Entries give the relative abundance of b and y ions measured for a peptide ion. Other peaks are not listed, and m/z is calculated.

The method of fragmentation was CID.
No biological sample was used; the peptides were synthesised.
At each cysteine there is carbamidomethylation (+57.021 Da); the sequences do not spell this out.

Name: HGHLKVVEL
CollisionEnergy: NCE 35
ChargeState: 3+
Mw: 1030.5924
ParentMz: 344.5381
m_z: [132.102, 332.147, 336.701, 386.235, 445.231, 450.756, 459.281]
height: [11, 2, 1, 6, 2, 100, 3]
ann: ["y1", "b3", "b6(2+)", "b7(2+)", "b4", "b8(2+)", "y4"]

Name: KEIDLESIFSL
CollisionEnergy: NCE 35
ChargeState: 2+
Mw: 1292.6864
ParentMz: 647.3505
m_z: [219.134, 258.145, 366.202, 371.229, 464.753, 479.286, 486.256, 538.287, 566.318, 581.803, 599.340, 695.361, 728.383, 808.445, 815.415, 923.472, 928.499, 1036.556, 1075.567, 1162.599]
height: [30, 2, 41, 10, 3, 6, 10, 20, 40, 68, 37, 24, 65, 8, 15, 7, 100, 2, 93, 12]
ann: ["y2", "b2", "y3", "b3", "b8(2+)", "y4", "b4", "b9(2+)", "y5", "b10(2+)", "b5", "y6", "b6", "y7", "b7", "y8", "b8", "y9", "b9", "b10"]

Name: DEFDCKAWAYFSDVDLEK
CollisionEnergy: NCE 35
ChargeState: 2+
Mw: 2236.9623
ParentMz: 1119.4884
m_z: [389.239, 392.145, 504.266, 507.172, 558.266, 562.229, 593.785, 603.335, 643.761, 667.203, 717.295, 718.362, 722.343, 760.811, 786.391, 795.298, 805.394, 818.325, 866.335, 867.859, 923.919, 925.372, 952.462, 981.914, 997.454, 1046.436, 1052.414, 1061.975, 1123.451, 1186.563, 1286.515, 1372.642, 1433.583, 1443.679, 1520.615, 1571.774, 1635.642, 1731.805, 1734.710, 1846.832, 1849.737, 1962.821]
height: [12, 3, 15, 5, 1, 3, 1, 26, 2, 9, 1, 7, 3, 2, 5, 9, 27, 2, 100, 10, 6, 7, 52, 3, 27, 4, 35, 49, 3, 79, 20, 77, 16, 62, 4, 9, 12, 3, 6, 3, 13, 5]
ann: ["y3", "b3", "y4", "b4", "y9(2+)", "b9(2+)", "y10(2+)", "y5", "b10(2+)", "b5", "b11(2+)", "y6", "y12(2+)", "b12(2+)", "y13(2+)", "b6", "y7", "b13(2+)", "b7", "b14(2+)", "y15(2+)", "b15(2+)", "y8", "b16(2+)", "y16(2+)", "b17(2+)", "b8", "y17(2+)", "b9", "y10", "b10", "y11", "b11", "y12", "b12", "y13", "b13", "y14", "b14", "y15", "b15", "b16"]

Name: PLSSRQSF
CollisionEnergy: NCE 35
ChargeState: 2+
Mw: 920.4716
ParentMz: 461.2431
m_z: [166.086, 211.144, 253.118, 298.176, 335.188, 356.175, 378.704, 412.717, 537.278, 541.309, 624.310, 669.368, 711.342, 756.400, 824.426]
height: [5, 23, 3, 4, 3, 1, 19, 1, 2, 3, 9, 4, 100, 6, 12]
ann: ["y1", "b2", "y2", "b3", "b6(2+)", "y6(2+)", "b7(2+)", "y7(2+)", "y4", "b5", "y5", "b6", "y6", "b7", "y7"]

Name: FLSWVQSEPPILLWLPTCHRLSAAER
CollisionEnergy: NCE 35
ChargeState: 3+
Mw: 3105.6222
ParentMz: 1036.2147
m_z: [534.271, 633.340, 649.325, 705.867, 761.398, 798.907, 848.430, 855.449, 911.991, 977.473, 1065.586, 1074.526, 1130.107, 1173.623, 1237.652, 1287.688, 1380.226, 1423.742]
height: [1, 4, 5, 5, 3, 6, 2, 5, 2, 8, 100, 1, 22, 33, 43, 25, 3, 5]
ann: ["b4", "b5", "y11(2+)", "y12(2+)", "b6", "y13(2+)", "b7", "y14(2+)", "y15(2+)", "b8", "y18(2+)", "b9", "y19(2+)", "y20(2+)", "y21(2+)", "b21(2+)", "y23(2+)", "y24(2+)"]

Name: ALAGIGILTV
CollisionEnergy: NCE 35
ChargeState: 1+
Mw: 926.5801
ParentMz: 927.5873
m_z: [313.187, 426.271, 483.293, 502.324, 596.377, 615.408, 672.429, 709.461, 743.466, 810.508]
height: [2, 10, 19, 6, 76, 5, 17, 85, 19, 100]
ann: ["b4", "b5", "b6", "y5", "b7", "y6", "y7", "b8", "y8", "b9"]

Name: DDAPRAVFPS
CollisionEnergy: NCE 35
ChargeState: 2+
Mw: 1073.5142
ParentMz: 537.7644
m_z: [203.103, 231.061, 302.098, 313.648, 350.171, 363.182, 387.219, 399.151, 422.737, 436.717, 449.239, 480.251, 485.243, 520.277, 555.252, 626.289, 725.358, 773.430, 844.468, 872.426]
height: [36, 4, 5, 1, 32, 2, 3, 2, 11, 6, 2, 5, 33, 44, 4, 9, 43, 12, 2, 100]
ann: ["y2", "b2", "b3", "b6(2+)", "y3", "b7(2+)", "y7(2+)", "b4", "y8(2+)", "b8(2+)", "y4", "y9(2+)", "b9(2+)", "y5", "b5", "b6", "b7", "y7", "y8", "b8"]

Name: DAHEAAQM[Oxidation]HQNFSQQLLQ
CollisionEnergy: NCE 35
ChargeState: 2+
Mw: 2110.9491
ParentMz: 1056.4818
m_z: [453.173, 501.303, 524.210, 595.247, 716.394, 723.306, 806.334, 863.462, 870.341, 894.920, 926.905, 963.450, 977.505, 983.447, 998.968, 1007.400, 1105.564, 1135.458, 1242.623, 1249.501, 1389.658, 1396.570, 1483.602, 1517.717, 1588.754, 1611.661, 1659.791, 1739.719]
height: [2, 1, 2, 3, 2, 3, 4, 2, 29, 12, 69, 7, 2, 100, 8, 4, 1, 4, 2, 4, 3, 9, 3, 1, 2, 5, 2, 1]
ann: ["b4", "y4", "b5", "b6", "y6", "b7", "b14(2+)", "y7", "b8", "y15(2+)", "b16(2+)", "y16(2+)", "y8", "b17(2+)", "y17(2+)", "b9", "y9", "b10", "y10", "b11", "y11", "b12", "b13", "y12", "y13", "b14", "y14", "b15"]

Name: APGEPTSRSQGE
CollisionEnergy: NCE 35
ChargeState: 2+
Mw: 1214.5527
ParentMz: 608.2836
m_z: [226.119, 355.161, 420.173, 431.207, 442.217, 506.246, 524.239, 534.757, 553.262, 572.765, 576.274, 663.306, 764.353, 796.395, 861.406, 883.427, 990.449, 1011.485, 1047.470]
height: [2, 33, 1, 14, 2, 17, 5, 12, 1, 55, 27, 4, 3, 3, 100, 2, 1, 2, 12]
ann: ["b3", "b4", "y4", "y8(2+)", "b9(2+)", "b10(2+)", "y10(2+)", "b11(2+)", "b6", "y11(2+)", "y5", "y6", "y7", "b8", "y8", "b9", "y9", "b10", "y10"]

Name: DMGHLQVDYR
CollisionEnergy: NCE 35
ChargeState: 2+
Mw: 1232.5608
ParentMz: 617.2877
m_z: [304.096, 338.182, 391.187, 441.155, 453.209, 465.743, 494.254, 552.278, 554.239, 559.774, 680.336, 682.298, 781.366, 793.420, 896.393, 930.479, 987.501, 1059.456]
height: [5, 100, 10, 9, 5, 11, 16, 8, 14, 44, 18, 7, 14, 22, 85, 2, 3, 2]
ann: ["b3", "y2", "b7(2+)", "b4", "y3", "y7(2+)", "y8(2+)", "y4", "b5", "y9(2+)", "y5", "b6", "b7", "y6", "b8", "y7", "y8", "b9"]

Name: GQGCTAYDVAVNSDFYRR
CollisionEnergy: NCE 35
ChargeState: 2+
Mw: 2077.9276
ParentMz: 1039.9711
m_z: [403.139, 494.283, 504.187, 564.283, 575.224, 613.817, 641.352, 671.331, 738.288, 752.863, 756.379, 788.381, 838.905, 843.411, 853.315, 918.920, 947.431, 952.383, 957.454, 1011.460, 1023.420, 1056.522, 1122.488, 1127.559, 1226.628, 1236.531, 1323.563, 1341.655, 1438.590, 1504.718, 1904.823]
height: [3, 2, 2, 2, 3, 57, 65, 5, 6, 7, 5, 7, 8, 7, 27, 7, 28, 9, 8, 3, 13, 2, 6, 9, 100, 2, 6, 6, 18, 2, 12]
ann: ["b4", "y3", "b5", "y9(2+)", "b6", "y10(2+)", "y4", "y11(2+)", "b7", "y12(2+)", "y5", "y13(2+)", "y14(2+)", "y6", "b8", "y15(2+)", "y16(2+)", "b9", "y7", "y17(2+)", "b10", "y8", "b11", "y9", "y10", "b12", "b13", "y11", "b14", "y12", "b17"]

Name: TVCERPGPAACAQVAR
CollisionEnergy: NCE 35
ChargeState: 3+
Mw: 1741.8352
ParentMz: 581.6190
m_z: [173.116, 201.123, 473.283, 484.735, 520.253, 544.320, 549.280, 600.268, 627.330, 646.298, 691.852, 704.351, 771.867, 775.388]
height: [4, 4, 1, 1, 2, 1, 5, 1, 2, 2, 9, 2, 100, 1]
ann: ["y3(2+)", "b2", "y4", "b9(2+)", "b10(2+)", "y5", "y11(2+)", "b11(2+)", "y12(2+)", "b5", "y13(2+)", "y6", "y14(2+)", "y7"]

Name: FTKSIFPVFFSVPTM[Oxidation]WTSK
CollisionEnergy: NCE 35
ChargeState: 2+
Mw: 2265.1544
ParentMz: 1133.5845
m_z: [464.250, 521.272, 526.758, 534.300, 577.334, 600.292, 668.307, 673.826, 724.403, 749.411, 771.887, 799.935, 821.456, 845.421, 866.408, 873.452, 901.963, 920.524, 945.479, 965.476, 966.492, 1009.526, 1017.016, 1052.508, 1060.050, 1060.532, 1067.592, 1199.577, 1214.661, 1301.693, 1346.645, 1400.761, 1445.713, 1497.814, 1542.766, 1689.834, 1745.897, 1802.919, 1889.951, 1931.976]
height: [3, 4, 3, 1, 10, 4, 3, 4, 32, 1, 1, 3, 4, 3, 60, 6, 5, 17, 4, 12, 8, 18, 6, 24, 10, 21, 18, 24, 13, 6, 22, 32, 5, 3, 100, 42, 3, 4, 6, 3]
ann: ["b4", "y4", "y9(2+)", "b9(2+)", "b5", "y10(2+)", "y5", "y11(2+)", "b6", "b13(2+)", "y13(2+)", "b14(2+)", "b7", "y14(2+)", "y7", "b15(2+)", "y15(2+)", "b8", "y16(2+)", "y8", "b16(2+)", "y17(2+)", "b17(2+)", "y9", "y18(2+)", "b18(2+)", "b9", "y10", "b10", "b11", "y11", "b12", "y12", "b13", "y13", "y14", "b15", "y15", "y16", "b16"]